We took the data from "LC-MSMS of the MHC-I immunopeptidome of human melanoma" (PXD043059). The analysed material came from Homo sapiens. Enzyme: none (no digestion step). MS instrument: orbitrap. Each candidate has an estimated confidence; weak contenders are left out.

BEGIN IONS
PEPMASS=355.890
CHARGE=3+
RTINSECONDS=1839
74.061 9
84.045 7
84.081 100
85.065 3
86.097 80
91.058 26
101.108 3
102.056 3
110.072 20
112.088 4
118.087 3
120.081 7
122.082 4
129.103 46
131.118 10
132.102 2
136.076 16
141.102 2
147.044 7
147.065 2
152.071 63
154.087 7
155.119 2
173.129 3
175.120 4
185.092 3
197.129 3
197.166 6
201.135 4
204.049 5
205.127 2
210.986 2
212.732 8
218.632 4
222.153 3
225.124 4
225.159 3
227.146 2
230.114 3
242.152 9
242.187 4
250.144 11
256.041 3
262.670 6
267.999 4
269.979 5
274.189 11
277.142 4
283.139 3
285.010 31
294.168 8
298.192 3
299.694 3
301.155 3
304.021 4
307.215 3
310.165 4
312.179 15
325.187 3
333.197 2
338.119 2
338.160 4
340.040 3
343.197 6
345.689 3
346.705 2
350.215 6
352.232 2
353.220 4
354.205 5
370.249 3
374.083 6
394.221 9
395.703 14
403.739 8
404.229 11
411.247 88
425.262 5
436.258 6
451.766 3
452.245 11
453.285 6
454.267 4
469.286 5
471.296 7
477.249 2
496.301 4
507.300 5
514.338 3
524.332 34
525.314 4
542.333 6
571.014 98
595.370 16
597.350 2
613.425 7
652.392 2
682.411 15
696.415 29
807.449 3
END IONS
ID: KLQTAIHRV
Reliability: very high
Alternatives: none
Modifications: none
Monoisotopic mass: 1064.6455 Da
Share of listed intensity explained: 48%
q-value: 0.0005
Protein's organism: Homo sapiens
Neutral mass: 1064.648 Da
Residues the ladder does not order: none
Fragment matches: 118.087 [y1]; 274.189 [y2]; 411.247 [y3]; 524.332 [y4]; 262.670 [y4++]; 595.370 [y5]; 298.192 [y5++]; 696.415 [y6]; 469.286 [y8++]; 242.187 [b2]; 370.249 [b3]; 471.296 [b4]; 542.333 [b5]; 394.221 [y3-NH3]; 507.300 [y4-NH3]; 807.449 [y7-NH3]; 403.739 [y7-H2O++]; 404.229 [y7-NH3++]; 225.159 [b2-NH3]; 352.232 [b3-H2O]; 353.220 [b3-NH3]; 453.285 [b4-H2O]; 454.267 [b4-NH3]; 227.146 [b4-H2O++]; 101.108 [a1]; 514.338 [a5]; 350.215 [precursor-NH3+++]; 325.187 [int(LQT-H2O)]; 343.197 [int(LQT)]; 74.061 [imm. T]; 84.045 [imm. Q-NH3]; 84.081 [imm. K-NH3]; 86.097 [imm. L/I]; 110.072 [imm. H]; 112.088 [imm. R-NH3]